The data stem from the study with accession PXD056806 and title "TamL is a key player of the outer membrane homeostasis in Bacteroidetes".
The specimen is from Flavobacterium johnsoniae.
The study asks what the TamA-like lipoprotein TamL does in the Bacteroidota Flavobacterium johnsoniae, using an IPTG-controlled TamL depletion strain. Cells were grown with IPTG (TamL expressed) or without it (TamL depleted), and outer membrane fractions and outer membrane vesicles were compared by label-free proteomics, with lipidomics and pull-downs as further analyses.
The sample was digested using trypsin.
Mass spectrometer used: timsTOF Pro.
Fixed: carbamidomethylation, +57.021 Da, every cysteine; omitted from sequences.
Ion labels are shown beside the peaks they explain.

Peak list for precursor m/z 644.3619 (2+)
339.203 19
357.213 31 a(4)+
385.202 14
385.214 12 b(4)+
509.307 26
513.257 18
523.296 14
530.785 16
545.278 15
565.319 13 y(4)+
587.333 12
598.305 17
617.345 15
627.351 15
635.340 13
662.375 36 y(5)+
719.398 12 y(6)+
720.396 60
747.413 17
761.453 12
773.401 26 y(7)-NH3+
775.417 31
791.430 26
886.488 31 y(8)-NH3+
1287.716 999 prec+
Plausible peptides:
* AAELIAGPYRAR	probable
Formula: C57H94N18O16
Bond coverage: 4 of 11
Measured neutral mass: 1286.709 Da